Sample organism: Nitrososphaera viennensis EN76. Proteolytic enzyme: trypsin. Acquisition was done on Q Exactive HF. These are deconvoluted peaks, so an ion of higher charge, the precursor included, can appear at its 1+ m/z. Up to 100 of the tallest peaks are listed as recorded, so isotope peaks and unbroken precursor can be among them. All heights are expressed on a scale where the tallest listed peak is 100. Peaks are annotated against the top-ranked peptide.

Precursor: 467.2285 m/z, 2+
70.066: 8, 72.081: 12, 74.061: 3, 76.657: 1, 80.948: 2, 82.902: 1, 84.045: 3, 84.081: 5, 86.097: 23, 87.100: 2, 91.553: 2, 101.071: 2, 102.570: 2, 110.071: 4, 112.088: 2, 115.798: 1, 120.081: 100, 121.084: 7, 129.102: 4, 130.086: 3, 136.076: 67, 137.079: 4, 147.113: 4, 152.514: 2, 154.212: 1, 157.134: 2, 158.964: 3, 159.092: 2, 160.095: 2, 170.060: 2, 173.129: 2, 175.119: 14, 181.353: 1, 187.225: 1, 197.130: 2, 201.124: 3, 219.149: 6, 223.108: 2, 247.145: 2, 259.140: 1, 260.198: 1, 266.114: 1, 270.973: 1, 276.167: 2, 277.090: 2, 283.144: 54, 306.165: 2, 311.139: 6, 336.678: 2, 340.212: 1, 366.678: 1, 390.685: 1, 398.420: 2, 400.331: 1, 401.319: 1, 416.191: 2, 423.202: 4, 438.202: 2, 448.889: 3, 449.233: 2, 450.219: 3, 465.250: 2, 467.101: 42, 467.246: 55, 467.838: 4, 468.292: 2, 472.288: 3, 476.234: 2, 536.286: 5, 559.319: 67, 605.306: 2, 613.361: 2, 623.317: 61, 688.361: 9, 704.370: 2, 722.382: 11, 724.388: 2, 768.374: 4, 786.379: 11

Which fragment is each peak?
175.119 = y1+ +R, 276.167 = y2+ +T, 423.202 = y3+ +M[+15.9949], 536.286 = y4+ +L, 623.317 = y5+ +S, 786.379 = y6+ +Y, 311.139 = b2+ +FY, 259.140 = y2-NH3+, 472.288 = y4-CH4SO+, 559.319 = y5-CH4SO+, 605.306 = y5-H2O+, 722.382 = y6-CH4SO+, 768.374 = y6-H2O+, 283.144 = a2+, 173.129 = int. SL-CO, 201.124 = int. SL, 74.061 = immonium T, 86.097 = immonium L/I, 112.088 = immonium R-NH3, 120.081 = immonium F, 136.076 = immonium Y, 87.100 = immonium L/I iso1, 121.084 = immonium F iso1, 137.079 = immonium Y iso1

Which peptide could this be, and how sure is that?
FYSLM[+15.9949]TR [99%]

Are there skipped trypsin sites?
Zero.

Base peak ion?
That's immonium F at m/z 120.081, in other words the immonium ion of phenylalanine.

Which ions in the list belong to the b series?
b2.